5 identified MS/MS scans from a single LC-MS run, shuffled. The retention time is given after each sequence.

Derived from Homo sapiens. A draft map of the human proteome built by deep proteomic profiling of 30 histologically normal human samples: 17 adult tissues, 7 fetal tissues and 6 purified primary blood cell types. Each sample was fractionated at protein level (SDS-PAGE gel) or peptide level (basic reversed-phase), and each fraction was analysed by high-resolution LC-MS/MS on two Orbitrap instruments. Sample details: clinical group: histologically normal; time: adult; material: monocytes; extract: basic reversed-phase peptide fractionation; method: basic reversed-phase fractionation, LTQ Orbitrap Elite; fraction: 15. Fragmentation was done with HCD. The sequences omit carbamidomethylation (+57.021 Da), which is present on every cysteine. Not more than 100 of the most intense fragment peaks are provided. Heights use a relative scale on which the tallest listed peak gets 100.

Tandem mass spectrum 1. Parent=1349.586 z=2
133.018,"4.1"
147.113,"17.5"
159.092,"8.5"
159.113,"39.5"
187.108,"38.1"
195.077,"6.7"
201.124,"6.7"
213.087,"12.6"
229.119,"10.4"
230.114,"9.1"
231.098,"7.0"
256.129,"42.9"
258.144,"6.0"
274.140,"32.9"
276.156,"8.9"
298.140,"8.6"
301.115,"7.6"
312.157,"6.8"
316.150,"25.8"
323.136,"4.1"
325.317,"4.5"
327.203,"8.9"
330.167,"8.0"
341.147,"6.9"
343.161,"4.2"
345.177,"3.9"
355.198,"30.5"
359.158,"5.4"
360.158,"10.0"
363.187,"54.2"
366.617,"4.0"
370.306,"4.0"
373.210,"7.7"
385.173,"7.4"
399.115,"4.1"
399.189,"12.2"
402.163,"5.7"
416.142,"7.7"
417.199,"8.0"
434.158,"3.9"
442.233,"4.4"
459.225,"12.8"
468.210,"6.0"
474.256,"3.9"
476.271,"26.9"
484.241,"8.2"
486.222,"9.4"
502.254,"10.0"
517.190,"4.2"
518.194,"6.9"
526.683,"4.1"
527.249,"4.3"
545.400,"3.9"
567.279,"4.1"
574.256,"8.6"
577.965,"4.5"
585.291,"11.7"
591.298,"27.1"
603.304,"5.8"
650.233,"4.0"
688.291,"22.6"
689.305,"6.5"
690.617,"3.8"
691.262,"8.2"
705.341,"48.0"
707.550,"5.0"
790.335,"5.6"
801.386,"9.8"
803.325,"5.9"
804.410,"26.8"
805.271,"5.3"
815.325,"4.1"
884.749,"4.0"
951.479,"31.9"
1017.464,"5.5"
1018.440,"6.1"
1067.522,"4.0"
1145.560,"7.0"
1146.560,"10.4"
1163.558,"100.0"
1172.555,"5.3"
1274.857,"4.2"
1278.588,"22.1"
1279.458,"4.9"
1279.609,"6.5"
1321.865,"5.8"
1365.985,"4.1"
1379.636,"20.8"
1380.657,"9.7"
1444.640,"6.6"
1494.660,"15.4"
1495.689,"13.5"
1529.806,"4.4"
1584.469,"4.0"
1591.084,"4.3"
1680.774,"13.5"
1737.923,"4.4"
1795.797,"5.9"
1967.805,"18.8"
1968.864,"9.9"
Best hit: SVSVETQGDDWDTDPDFVNDISEK 99%
Fragment matches: y1 = 147.113, y2 = 276.156, y3 = 363.187, y4 = 476.271, y5 = 591.298, y6 = 705.341, y7 = 804.410, y8 = 951.479, y10 = 1163.558, y11 = 1278.588, y12 = 1379.636, y13 = 1494.660, y17 = 1967.805, b2 = 187.108, b3 = 274.140, b4 = 373.210, b5 = 502.254, b6 = 603.304, b10 = 1018.440, y2-H2O = 258.144, y3-H2O = 345.177, b3-H2O = 256.129, b4-H2O = 355.198, b5-H2O = 484.241, b6-H2O = 585.291, a2 = 159.113, a5 = 474.256, internal IS = 201.124, internal DP = 213.087, internal VE = 229.119, internal TQ = 230.114, internal ET = 231.098, internal SVE-H2O = 298.140, internal QGD = 301.115, internal VET-H2O = 312.157, internal SVE = 316.150, internal VET = 330.167, internal ETQ-H2O = 341.147, internal NDI = 343.161, internal ETQ = 359.158, internal PDF = 360.158, internal TQGD = 402.163, internal QGDD = 416.142, internal SVET = 417.199, internal VNDI = 442.233, internal PDFV = 459.225, internal PDFVND = 688.291, W immonium = 159.092
Elution time: 56.9 minutes

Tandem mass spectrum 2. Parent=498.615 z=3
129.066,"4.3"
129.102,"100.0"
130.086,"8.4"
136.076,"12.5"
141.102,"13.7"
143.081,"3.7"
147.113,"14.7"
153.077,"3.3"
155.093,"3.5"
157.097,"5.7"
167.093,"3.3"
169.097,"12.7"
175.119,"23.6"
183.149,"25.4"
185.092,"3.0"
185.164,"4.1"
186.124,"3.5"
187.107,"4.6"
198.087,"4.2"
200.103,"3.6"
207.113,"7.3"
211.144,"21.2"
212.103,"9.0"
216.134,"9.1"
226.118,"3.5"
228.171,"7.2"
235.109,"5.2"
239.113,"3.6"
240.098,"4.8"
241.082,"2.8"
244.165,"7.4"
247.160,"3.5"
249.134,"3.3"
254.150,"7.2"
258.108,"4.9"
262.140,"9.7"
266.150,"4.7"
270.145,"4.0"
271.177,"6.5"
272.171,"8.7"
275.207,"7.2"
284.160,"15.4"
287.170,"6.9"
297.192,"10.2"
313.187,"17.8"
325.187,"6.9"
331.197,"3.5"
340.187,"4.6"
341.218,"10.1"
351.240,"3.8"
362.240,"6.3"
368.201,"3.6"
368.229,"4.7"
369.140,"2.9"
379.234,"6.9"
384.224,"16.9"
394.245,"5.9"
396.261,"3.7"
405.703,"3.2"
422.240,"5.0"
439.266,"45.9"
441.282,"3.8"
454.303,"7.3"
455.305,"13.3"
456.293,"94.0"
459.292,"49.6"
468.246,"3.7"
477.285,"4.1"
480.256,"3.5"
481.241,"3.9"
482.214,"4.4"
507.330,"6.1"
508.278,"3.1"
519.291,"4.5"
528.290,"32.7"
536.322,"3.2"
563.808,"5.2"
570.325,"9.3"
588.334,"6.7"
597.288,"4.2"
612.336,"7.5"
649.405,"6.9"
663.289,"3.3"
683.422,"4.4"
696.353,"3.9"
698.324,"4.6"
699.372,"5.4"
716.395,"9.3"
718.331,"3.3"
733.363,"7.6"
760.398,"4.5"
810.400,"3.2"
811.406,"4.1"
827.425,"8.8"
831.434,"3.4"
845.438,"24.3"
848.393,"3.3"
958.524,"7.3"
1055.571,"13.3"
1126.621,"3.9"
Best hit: [+43.0058]-VKPAPIEQEPSKK 99%
Fragment matches: y1 = 147.113, y2 = 275.207, y3 = 362.240, y4 = 459.292, y5 = 588.334, y6 = 716.395, y7 = 845.438, y8 = 958.524, y9 = 1055.571, y9++ = 528.290, y10 = 1126.621, y10++ = 563.808, y11++ = 612.336, b1 = 143.081, b2 = 271.177, b3 = 368.229, b4 = 439.266, b5 = 536.322, b6 = 649.405, y1-H2O = 129.102, y1-NH3 = 130.086, y4-H2O = 441.282, y5-H2O = 570.325, y6-NH3 = 699.372, y7-H2O = 827.425, b2-NH3 = 254.150, b4-NH3 = 422.240, b5-NH3 = 519.291, internal PAP = 266.150, internal KPA = 297.192, internal PSK = 313.187, internal PIE = 340.187, internal PAPI = 379.234, internal KPAP = 394.245, internal PIEQ = 468.246, internal PAPIE = 508.278, internal PIEQE = 597.288
Elution time: 14.8 minutes

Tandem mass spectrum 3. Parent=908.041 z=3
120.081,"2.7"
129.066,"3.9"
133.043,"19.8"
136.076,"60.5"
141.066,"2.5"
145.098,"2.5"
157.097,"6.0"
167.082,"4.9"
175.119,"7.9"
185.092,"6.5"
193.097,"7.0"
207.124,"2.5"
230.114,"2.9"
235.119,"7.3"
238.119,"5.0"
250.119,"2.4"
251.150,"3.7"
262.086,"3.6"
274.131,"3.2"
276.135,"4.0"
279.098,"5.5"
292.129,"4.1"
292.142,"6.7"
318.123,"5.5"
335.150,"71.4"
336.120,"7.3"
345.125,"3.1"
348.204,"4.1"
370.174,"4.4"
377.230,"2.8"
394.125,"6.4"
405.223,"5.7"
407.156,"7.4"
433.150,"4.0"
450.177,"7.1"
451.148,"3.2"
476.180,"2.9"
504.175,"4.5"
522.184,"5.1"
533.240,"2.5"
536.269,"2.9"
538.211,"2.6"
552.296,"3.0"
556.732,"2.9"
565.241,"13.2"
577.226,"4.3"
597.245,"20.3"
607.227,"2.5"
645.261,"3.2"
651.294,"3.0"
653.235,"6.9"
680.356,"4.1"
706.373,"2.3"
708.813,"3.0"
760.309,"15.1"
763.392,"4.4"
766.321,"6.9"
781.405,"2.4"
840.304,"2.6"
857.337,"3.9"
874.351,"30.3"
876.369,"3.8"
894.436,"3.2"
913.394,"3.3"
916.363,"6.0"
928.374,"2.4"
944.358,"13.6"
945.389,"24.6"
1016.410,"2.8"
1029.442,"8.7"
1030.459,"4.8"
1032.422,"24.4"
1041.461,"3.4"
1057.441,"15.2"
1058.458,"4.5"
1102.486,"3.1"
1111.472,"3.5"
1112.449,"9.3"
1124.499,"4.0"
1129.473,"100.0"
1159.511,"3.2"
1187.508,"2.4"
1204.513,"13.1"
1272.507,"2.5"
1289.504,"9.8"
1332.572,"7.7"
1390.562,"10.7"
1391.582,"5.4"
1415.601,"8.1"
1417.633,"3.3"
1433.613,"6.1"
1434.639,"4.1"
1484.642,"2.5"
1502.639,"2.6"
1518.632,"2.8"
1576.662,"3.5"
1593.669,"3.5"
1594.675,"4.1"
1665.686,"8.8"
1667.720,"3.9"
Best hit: AGYDDMGPHIFQTCPSANYFDCR 99%
Fragment matches: y1 = 175.119, y2 = 335.150, y3 = 450.177, y4 = 597.245, y5 = 760.309, y6 = 874.351, y7 = 945.389, y8 = 1032.422, y9 = 1129.473, y9++ = 565.241, y10 = 1289.504, y10++ = 645.261, y11 = 1390.562, y13 = 1665.686, b2 = 129.066, b3 = 292.129, b4 = 407.156, b5 = 522.184, b9 = 944.358, b10 = 1057.441, b11 = 1204.513, b12 = 1332.572, b13 = 1433.613, y2-NH3 = 318.123, y3-NH3 = 433.150, y9-H2O = 1111.472, y9-NH3 = 1112.449, y9-NH3++ = 556.732, b5-H2O = 504.175, b13-H2O = 1415.601, a9 = 916.363, a10 = 1029.442, internal PS-CO = 157.097, internal PS-H2O = 167.082, internal PS = 185.092, internal PH-CO = 207.124, internal QT = 230.114, internal PH = 235.119, internal HI = 251.150, internal TC = 262.086, internal FQ = 276.135, internal YD = 279.098, internal GPH = 292.142, internal GYD = 336.120, internal CPS = 345.125, internal PHI = 348.204, internal PSAN = 370.174, internal YDD = 394.125, internal GPHI = 405.223, internal GYDD = 451.148, internal PSANY = 533.240, F immonium = 120.081, C(cam) immonium = 133.043, Y immonium = 136.076
Elution time: 56.0 minutes

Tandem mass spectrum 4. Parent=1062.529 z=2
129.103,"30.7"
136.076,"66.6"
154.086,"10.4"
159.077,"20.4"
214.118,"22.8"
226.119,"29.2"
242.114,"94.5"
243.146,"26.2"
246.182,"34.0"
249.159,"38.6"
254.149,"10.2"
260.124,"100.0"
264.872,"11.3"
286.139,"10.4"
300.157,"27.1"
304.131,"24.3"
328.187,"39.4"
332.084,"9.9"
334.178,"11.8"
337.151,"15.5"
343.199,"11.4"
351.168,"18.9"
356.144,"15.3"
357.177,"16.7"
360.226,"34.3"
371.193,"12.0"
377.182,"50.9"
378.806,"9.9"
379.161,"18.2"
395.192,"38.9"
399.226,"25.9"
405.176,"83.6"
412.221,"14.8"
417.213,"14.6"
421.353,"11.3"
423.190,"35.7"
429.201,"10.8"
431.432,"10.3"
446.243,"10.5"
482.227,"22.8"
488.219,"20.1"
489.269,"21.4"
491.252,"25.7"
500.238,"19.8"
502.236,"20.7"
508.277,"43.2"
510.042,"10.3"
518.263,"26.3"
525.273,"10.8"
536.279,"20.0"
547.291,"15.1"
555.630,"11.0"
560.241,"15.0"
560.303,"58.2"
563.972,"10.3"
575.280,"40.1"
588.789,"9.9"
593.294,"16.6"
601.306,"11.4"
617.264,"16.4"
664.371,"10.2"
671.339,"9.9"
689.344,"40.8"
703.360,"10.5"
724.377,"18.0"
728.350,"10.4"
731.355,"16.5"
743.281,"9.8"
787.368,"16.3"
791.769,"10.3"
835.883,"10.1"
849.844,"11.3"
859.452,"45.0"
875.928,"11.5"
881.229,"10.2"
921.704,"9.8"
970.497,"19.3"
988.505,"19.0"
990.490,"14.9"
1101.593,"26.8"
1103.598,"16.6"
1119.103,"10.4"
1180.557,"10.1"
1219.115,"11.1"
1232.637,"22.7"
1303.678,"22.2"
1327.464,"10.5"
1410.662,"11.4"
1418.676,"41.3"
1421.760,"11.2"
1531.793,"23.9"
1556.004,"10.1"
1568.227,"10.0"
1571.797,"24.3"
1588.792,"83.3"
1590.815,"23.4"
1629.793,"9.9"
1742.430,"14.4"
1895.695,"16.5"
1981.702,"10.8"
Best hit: TGTYIGIDAMLEGLEAENKV 99%
Fragment matches: y2 = 246.182, y3 = 360.226, y4 = 489.269, y5 = 560.303, y6 = 689.344, y8 = 859.452, y9 = 988.505, y10 = 1101.593, y11 = 1232.637, y12 = 1303.678, y13 = 1418.676, y14 = 1531.793, y15 = 1588.792, b2 = 159.077, b3 = 260.124, b4 = 423.190, b5 = 536.279, b6 = 593.294, y3-NH3 = 343.199, y6-H2O = 671.339, y9-H2O = 970.497, b3-H2O = 242.114, b4-H2O = 405.176, b5-H2O = 518.263, b6-H2O = 575.280, a4 = 395.192, a5 = 508.277, internal NK = 243.146, internal GID = 286.139, internal IDA = 300.157, internal YIG = 334.178, internal GIDA = 357.177, internal GLEA = 371.193, internal IGID = 399.226, internal EGLE = 429.201, Y immonium = 136.076
Elution time: 74.5 minutes

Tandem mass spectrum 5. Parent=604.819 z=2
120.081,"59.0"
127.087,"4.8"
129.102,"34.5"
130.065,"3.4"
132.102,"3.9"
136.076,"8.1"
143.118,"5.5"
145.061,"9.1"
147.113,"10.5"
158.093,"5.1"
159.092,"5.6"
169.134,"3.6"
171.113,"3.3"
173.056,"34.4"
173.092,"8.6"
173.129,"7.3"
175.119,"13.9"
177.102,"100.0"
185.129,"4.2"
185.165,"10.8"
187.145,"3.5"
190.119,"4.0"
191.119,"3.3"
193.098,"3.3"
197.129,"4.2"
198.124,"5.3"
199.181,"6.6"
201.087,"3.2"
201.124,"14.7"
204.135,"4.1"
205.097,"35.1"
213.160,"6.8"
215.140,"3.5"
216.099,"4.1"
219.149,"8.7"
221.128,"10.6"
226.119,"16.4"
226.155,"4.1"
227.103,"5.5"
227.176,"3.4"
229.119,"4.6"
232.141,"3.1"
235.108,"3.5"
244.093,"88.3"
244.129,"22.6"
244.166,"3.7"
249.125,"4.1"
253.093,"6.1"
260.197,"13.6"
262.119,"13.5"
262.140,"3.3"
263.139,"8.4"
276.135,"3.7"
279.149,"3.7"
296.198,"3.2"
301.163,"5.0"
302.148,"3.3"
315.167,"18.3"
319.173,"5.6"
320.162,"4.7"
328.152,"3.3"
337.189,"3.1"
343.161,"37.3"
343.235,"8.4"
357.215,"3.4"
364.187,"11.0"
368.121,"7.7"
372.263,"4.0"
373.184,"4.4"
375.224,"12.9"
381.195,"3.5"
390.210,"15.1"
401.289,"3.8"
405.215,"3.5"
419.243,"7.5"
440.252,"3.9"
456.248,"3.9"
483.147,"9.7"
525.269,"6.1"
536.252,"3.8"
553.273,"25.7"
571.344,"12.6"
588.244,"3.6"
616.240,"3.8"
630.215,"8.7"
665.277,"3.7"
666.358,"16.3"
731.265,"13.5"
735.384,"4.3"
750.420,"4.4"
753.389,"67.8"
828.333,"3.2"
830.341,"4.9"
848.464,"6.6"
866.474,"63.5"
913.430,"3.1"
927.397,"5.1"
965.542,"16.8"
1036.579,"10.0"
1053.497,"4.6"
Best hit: [+43.0058]-Q[+0.9840]AVLSLYASGR 99%
Fragment matches: y1 = 175.119, y2 = 232.141, y3 = 319.173, y4 = 390.210, y5 = 553.273, y6 = 666.358, y7 = 753.389, y8 = 866.474, y9 = 965.542, y10 = 1036.579, b1 = 173.056, b2 = 244.093, b3 = 343.161, b4 = 456.248, y1-NH3 = 158.093, y3-H2O = 301.163, y3-NH3 = 302.148, y4-NH3 = 373.184, y5-NH3 = 536.252, y7-H2O = 735.384, y8-H2O = 848.464, b5-H2O = 525.269, a1 = 145.061, a2 = 216.099, a3 = 315.167, internal AV-CO = 143.118, internal AV = 171.113, internal LS-CO = 173.129, internal VL-CO = 185.165, internal LS = 201.124, internal VL = 213.160, internal YA = 235.108, internal SLY = 364.187, Y immonium = 136.076
Elution time: 59.2 minutes